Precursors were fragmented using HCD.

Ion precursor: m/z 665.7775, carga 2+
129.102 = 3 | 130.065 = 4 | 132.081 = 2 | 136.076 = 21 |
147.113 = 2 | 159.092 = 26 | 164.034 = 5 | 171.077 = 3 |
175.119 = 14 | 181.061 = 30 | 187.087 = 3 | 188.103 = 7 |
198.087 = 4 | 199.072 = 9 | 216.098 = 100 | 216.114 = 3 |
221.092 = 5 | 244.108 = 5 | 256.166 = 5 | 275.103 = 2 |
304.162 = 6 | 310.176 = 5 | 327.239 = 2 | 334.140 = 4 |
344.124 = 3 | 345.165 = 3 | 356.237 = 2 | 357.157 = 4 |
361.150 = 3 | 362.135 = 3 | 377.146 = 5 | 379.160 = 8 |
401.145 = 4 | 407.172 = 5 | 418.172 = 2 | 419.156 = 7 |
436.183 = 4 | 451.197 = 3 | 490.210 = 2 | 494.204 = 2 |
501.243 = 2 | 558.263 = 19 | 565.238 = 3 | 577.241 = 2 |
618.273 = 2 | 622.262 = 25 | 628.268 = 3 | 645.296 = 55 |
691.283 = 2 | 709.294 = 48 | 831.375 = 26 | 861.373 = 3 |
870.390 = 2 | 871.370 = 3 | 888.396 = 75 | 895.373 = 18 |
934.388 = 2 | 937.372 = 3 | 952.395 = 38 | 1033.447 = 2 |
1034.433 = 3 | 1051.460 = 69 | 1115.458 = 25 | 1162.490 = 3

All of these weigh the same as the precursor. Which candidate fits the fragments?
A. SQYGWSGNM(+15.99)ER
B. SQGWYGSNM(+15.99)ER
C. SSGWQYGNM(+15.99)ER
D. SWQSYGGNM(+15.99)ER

A - SQYGWSGNM(+15.99)ER. Matched b and y ions: 12 for A, 8 for B, 7 for C and 6 for D.

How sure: 99%
Annotated peaks:
| m/z | ion |
|---|---|
| 136.076 | immonium Y |
| 159.092 | immonium W |
| 175.119 | y1 |
| 188.103 | a2 |
| 198.087 | b2-H2O |
| 199.072 | b2-NH3 |
| 216.098 | b2 |
| 216.114 | GW-CO internal |
| 221.092 | YG internal |
| 244.108 | GW internal |
| 304.162 | y2 |
| 361.150 | b3-H2O |
| 362.135 | b3-NH3 |
| 379.160 | b3 |
| 407.172 | YGW internal |
| 418.172 | b4-H2O |
| 419.156 | b4-NH3 |
| 436.183 | b4 |
| 451.197 | y3 |
| 494.204 | YGWS internal |
| 501.243 | y4-CH4SO |
| 558.263 | y5-CH4SO |
| 565.238 | y4 |
| 622.262 | b5 |
| 645.296 | y6-CH4SO |
| 691.283 | b6-H2O |
| 709.294 | b6 |
| 831.375 | y7-CH4SO |
| 888.396 | y8-CH4SO |
| 895.373 | y7 |
| 934.388 | y8-H2O |
| 952.395 | y8 |
| 1051.460 | y9-CH4SO |
| 1115.458 | y9 |